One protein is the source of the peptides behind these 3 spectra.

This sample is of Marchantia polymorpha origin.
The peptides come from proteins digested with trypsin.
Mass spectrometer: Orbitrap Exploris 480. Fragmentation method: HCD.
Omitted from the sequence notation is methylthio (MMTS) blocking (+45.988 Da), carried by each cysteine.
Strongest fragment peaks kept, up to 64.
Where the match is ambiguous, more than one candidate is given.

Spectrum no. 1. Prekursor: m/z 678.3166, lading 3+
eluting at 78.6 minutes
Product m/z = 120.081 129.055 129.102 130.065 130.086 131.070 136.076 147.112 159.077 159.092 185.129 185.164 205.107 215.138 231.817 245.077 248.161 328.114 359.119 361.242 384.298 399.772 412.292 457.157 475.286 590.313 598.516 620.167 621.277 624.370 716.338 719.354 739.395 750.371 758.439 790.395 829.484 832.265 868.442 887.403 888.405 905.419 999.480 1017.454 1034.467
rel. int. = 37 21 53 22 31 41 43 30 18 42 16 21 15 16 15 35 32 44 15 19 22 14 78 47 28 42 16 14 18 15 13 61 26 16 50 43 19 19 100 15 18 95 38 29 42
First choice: KLGIPDDEMEDAEDNLTK, 0.99
What each peak is:
129.102: y1-H2O
130.086: y1-NH3
147.112: y1
215.138: LT internal
245.077: DE internal
248.161: y2
328.114: PDD internal
359.119: EDN internal
361.242: y3
384.298: a4
412.292: b4
457.157: PDDE internal
475.286: y4
590.313: y5
624.370: b6
719.354: y6
739.395: b7
790.395: y7
868.442: b8
887.403: y8-H2O
888.405: y8-NH3
905.419: y8
999.480: b9
1034.467: y9

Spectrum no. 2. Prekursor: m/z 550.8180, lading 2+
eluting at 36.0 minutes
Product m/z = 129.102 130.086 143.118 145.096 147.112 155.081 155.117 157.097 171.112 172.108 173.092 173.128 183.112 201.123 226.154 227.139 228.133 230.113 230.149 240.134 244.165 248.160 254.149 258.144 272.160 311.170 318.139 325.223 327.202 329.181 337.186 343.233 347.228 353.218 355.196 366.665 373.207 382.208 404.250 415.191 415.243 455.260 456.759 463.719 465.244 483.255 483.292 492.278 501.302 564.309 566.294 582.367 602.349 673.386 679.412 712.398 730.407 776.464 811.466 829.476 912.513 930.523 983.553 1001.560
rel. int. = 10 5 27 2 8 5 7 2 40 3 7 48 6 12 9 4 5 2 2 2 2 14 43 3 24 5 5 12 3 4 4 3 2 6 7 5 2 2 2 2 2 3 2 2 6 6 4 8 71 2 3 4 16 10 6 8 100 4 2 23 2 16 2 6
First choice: VATVGATPGVTK, 0.99
What each peak is:
129.102: y1-H2O
130.086: y1-NH3
143.118: a2
145.096: AT-CO internal
147.112: y1
155.081: PG internal
157.097: VG internal
171.112: b2
173.092: AT internal
173.128: TV-CO internal
183.112: TV-H2O internal
201.123: TV internal
228.133: VGA internal
230.113: GAT internal
230.149: y2-H2O
240.134: TVG-H2O internal
244.165: a3
248.160: y2
254.149: b3-H2O
258.144: TVG internal
272.160: b3
329.181: ATVG internal
347.228: y3
353.218: b4-H2O
355.196: TPGV internal
404.250: y4
415.243: y9 2+
456.759: y10-H2O 2+
483.292: y5-H2O
492.278: y11-H2O 2+
501.302: y5
602.349: y6
673.386: y7
712.398: y8-H2O
730.407: y8
811.466: y9-H2O
829.476: y9
912.513: y10-H2O
930.523: y10
983.553: y11-H2O
1001.560: y11

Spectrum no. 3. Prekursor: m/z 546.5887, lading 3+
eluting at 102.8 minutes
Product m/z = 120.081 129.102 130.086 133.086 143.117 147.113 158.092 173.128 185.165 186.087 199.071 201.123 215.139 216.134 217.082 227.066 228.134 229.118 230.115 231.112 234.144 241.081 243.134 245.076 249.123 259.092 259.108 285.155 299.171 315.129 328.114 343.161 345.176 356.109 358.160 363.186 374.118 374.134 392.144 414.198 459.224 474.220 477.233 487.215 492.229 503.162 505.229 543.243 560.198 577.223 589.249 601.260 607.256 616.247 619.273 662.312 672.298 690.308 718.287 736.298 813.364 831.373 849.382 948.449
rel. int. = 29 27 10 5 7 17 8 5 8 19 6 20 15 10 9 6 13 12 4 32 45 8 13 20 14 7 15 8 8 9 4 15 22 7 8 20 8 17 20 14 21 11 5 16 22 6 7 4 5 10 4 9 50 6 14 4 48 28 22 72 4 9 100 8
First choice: EFDINAVLEDEESK, 0.99
What each peak is:
120.081: imm F
129.102: y1-H2O
130.086: y1-NH3
147.113: y1
158.092: NA-CO internal
186.087: NA internal
199.071: ES-H2O internal
201.123: DI-CO internal
215.139: LE-CO internal
216.134: y2-H2O
217.082: ES internal
227.066: ED-H2O internal
228.134: IN internal
229.118: DI internal
234.144: y2
241.081: EE-H2O internal
243.134: LE internal
245.076: ED internal
249.123: a2
259.092: EE internal
259.108: b2-H2O
285.155: NAV internal
299.171: INA internal
343.161: DIN internal
345.176: y3-H2O
356.109: EDE-H2O internal
358.160: LED internal
363.186: y3
374.118: EDE internal
374.134: b3-H2O
392.144: b3
414.198: DINA internal
474.220: y4-H2O
477.233: a4
487.215: b4-H2O
492.229: y4
503.162: EDEE internal
505.229: b4
589.249: y5-H2O
601.260: b5-H2O
607.256: y5
619.273: b5
662.312: a6
672.298: b6-H2O
690.308: b6
718.287: y6-H2O
736.298: y6
831.373: y7-H2O
849.382: y7
948.449: y8

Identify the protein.
CP-type G domain-containing protein (AXG93_4697s1010, A0A176VR49).

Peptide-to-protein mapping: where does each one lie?
KLGIPDDEMEDAEDNLTK (93-110), VATVGATPGVTK (301-312), EFDINAVLEDEESK (450-463).

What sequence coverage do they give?
Coverage: 44 of 520 residues, 8%.